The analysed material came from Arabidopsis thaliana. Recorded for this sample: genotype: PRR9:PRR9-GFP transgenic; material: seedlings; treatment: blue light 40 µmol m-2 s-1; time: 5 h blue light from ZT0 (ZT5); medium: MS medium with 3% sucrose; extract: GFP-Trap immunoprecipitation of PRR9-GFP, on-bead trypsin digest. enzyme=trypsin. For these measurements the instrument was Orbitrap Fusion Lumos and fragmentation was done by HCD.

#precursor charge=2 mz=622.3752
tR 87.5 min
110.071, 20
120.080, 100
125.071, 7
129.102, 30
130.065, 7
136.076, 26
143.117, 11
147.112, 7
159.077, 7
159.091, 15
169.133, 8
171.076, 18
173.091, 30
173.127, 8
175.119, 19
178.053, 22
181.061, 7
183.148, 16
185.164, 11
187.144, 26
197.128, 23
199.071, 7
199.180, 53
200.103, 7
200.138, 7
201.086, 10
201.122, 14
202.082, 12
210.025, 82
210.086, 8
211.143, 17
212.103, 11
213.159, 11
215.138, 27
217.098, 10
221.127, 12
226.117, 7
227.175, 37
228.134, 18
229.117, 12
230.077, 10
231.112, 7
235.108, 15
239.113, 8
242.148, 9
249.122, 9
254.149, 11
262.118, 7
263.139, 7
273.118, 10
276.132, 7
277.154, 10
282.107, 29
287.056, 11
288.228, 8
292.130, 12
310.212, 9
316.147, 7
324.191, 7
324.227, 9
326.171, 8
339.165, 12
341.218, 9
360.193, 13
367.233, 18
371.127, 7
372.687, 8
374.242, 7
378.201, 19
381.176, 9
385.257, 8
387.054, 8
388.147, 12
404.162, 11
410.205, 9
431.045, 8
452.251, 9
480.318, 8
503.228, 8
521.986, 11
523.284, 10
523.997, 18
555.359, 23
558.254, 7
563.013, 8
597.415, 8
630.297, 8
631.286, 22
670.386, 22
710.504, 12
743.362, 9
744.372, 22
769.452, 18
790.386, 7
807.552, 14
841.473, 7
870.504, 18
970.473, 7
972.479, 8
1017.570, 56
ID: IIFTVDGIPIR
Probability: 99%
Lower-ranked matches: none
Formula: C59H98N14O15 | Calculated monoisotopic mass: 1242.7336 Da | Error: +1.8 ppm | Explained intensity: 26% | Bond coverage: 7 of 10 | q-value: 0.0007 | Measured neutral mass: 1242.736 Da
Interpreted peaks:
175.12  y1
385.26  y3
555.36  y5
670.39  y6
769.45  y7
870.50  y8
1017.57  y9
227.18  b2
374.24  b3
841.47  b8-H2O
199.18  a2
316.15  int(TVD)
324.23  int(IPI)
120.08  imm F